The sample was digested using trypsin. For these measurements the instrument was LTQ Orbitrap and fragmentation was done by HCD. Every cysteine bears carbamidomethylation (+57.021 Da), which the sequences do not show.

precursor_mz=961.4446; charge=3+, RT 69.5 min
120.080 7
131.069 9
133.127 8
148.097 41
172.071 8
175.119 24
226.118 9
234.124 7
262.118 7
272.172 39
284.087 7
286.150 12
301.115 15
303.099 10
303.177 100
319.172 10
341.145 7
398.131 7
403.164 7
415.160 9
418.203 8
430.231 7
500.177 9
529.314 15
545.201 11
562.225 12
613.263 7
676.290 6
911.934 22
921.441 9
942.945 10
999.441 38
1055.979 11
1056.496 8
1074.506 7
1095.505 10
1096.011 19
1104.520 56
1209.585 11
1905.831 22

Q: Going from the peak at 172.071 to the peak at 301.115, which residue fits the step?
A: Spacing 129.044 -> glutamate (E), residue mass 129.043.

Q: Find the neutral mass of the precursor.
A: Applying (m/z − 1.00728) × 3 yields 2881.312 Da.

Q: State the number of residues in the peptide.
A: Peptide length = 25 residues.

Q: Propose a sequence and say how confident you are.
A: NGENFIPPENETQGSLRPPEEEDQR 99%

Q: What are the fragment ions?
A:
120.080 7 immonium F
131.069 9 ?
133.127 8 ?
148.097 41 ?
172.071 8 b2
175.119 24 y1
226.118 9 ?
234.124 7 internal NF-CO
262.118 7 internal NF
272.172 39 ?
284.087 7 b3-NH3
286.150 12 y2-NH3
301.115 15 b3
303.099 10 ?
303.177 100 y2
319.172 10 ?
341.145 7 internal PEN
398.131 7 b4-NH3
403.164 7 y6 2+
415.160 9 b4
418.203 8 y3
430.231 7 ?
500.177 9 ?
529.314 15 ?
545.201 11 b5-NH3
562.225 12 b5
613.263 7 ?
676.290 6 y5
911.934 22 ?
921.441 9 ?
942.945 10 y16 2+
999.441 38 y8
1055.979 11 y18 2+
1056.496 8 ?
1074.506 7 ?
1095.505 10 b20-NH3 2+
1096.011 19 y19-NH3 2+
1104.520 56 y19 2+
1209.585 11 ?
1905.831 22 ?

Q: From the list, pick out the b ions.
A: b2, b3, b4 and b5.

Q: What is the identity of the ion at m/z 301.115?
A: The identity of the m/z 301.115 peak is b3: the first 3 residues (NGE), charge 1+.

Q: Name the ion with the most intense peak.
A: The peak at m/z 303.177 belongs to y2, i.e. the last 2 residues (QR), charge 1+.